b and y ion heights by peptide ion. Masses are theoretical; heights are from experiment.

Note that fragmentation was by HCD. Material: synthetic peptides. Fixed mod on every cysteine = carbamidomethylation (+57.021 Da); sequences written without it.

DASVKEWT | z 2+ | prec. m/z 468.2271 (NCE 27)
120.066; 1000 y1 | 187.071; 610 b2 | 274.103; 140 b3 | 306.145; 90 y2 | 563.282; 390 y4 |
630.309; 430 b6 | 662.351; 260 y5 | 749.383; 720 y6 | 816.389; 160 b7

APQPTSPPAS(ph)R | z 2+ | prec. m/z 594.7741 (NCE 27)
169.097; 280 b2 | 175.119; 90 y1 | 297.156; 590 b3 | 304.134; 40 y5(2+) | 394.208; 70 b4 |
446.700; 120 y8(2+) | 495.256; 70 b5 | 559.255; 280 y10(2+) | 582.288; 240 b6 | 607.260; 490 y5 |
694.292; 110 y6 | 776.394; 90 b8 | 892.392; 1000 y8

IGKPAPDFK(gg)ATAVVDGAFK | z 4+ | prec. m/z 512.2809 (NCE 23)
147.113; 50 y1 | 171.113; 60 b2 | 269.137; 40 y5(2+) | 282.679; 50 b6(2+) | 294.181; 60 y2 |
299.208; 70 b3 | 318.671; 250 y6(2+) | 340.192; 80 b7(2+) | 365.218; 30 y3 | 368.205; 140 y7(2+) |
380.545; 30 b10(3+) | 403.724; 20 y8(2+) | 413.727; 30 b8(2+) | 414.228; 50 b11(3+) | 422.240; 260 y4 |
437.907; 160 b12(3+) | 454.248; 40 y9(2+) | 467.298; 90 b5 | 470.930; 240 b13(3+) | 503.952; 50 b14(3+) |
527.275; 20 y14(3+) | 534.795; 50 b9(2+) | 537.267; 980 y5 | 542.295; 60 b15(3+) | 561.302; 20 b16(3+) |
570.314; 90 b10(2+) | 610.835; 70 y11(2+) | 620.838; 120 b11(2+) | 626.004; 40 y17(3+) | 636.335; 1000 y6 |
645.011; 450 y18(3+) | 656.356; 550 b12(2+) | 679.377; 60 b7 | 684.370; 100 y12(2+) | 705.891; 830 b13(2+) |
735.404; 240 y7 | 741.883; 40 y13(2+) | 755.425; 40 b14(2+) | 790.409; 40 y14(2+) | 806.441; 110 y8 |
826.446; 30 b8 | 874.454; 100 y16(2+) | 907.488; 40 y9 | 978.525; 20 y10

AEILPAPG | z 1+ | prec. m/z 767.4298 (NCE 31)
173.092; 1000 y2 | 201.087; 280 b2 | 244.129; 60 y3 | 314.171; 600 b3 | 341.182; 390 y4 |
427.255; 80 b4 | 454.266; 90 y5 | 524.308; 60 b5 | 567.350; 40 y6 | 595.345; 30 b6

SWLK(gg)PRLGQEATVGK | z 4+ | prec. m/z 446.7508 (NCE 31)
147.113; 260 y1 | 202.629; 30 y4(2+) | 204.134; 820 y2 | 274.119; 1000 b2 | 303.203; 360 y3 |
315.174; 50 b4(2+) | 387.203; 150 b3 | 404.250; 660 y4 | 475.287; 240 y5 | 498.293; 120 b7(2+) |
504.295; 30 y13(3+) | 578.328; 390 y11(2+) | 590.833; 70 b9(2+) | 604.330; 100 y6 | 629.341; 110 b4 |
655.354; 100 b10(2+) | 699.397; 50 y12(2+)

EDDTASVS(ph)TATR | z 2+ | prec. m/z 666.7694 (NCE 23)
175.119; 80 y1 | 245.077; 80 b2 | 276.167; 130 y2 | 347.204; 60 y3 | 360.104; 110 b3 |
448.251; 70 y4 | 461.151; 160 b4 | 487.221; 50 y9(2+) | 532.189; 240 b5 | 544.735; 50 y10(2+) |
615.250; 590 y5 | 619.221; 70 b6 | 714.318; 220 y6 | 801.350; 1000 y7 | 872.387; 490 y8 |
973.435; 130 y9 | 1088.462; 140 y10